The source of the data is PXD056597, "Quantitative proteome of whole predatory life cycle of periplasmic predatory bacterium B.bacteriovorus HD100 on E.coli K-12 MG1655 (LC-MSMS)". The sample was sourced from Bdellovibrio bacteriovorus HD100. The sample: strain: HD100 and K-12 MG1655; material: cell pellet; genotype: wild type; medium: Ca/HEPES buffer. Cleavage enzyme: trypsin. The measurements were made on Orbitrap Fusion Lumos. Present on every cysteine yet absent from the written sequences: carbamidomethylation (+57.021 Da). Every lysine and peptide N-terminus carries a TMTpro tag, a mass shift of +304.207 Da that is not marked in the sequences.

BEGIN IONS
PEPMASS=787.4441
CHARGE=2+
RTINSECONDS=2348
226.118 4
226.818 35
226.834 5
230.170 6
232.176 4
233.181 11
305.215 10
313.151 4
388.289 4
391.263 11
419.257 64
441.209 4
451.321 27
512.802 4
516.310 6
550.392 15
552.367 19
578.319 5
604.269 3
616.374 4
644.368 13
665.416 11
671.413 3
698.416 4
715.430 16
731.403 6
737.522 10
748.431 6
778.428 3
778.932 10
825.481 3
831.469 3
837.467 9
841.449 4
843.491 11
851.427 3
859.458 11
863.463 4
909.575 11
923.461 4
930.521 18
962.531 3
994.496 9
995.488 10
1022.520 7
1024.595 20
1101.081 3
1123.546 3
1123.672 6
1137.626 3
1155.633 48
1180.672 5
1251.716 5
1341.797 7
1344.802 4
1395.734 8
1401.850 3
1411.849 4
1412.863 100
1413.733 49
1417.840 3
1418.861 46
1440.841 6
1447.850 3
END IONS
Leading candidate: NPQSQYTK
ID confidence: 0.99
Precursor mass error: -1.3 ppm | Bond coverage: 7 of 7 | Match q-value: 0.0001 | Organism: Bdellovibrio bacteriovorus | Measured neutral mass: 1572.874 Da
What each peak is: intact tag = 305.215, internal PQS = 313.151, a_1 = 391.263, b_1 = 419.257, internal PQSQ = 441.209, y_1 = 451.321, b_2 = 516.310, y_2 = 552.367, y_7++ = 578.319, internal PQSQY = 604.269, a_3 = 616.374, b_3 = 644.368, y_3 = 715.430, b_4 = 731.403, precursor-NH3++ = 778.932, y_4-H2O = 825.481, a_5 = 831.469, b_5-H2O = 841.449, y_4 = 843.491, b_5 = 859.458, y_5 = 930.521, b_6 = 1022.520, y_7-H2O = 1137.626, y_7 = 1155.633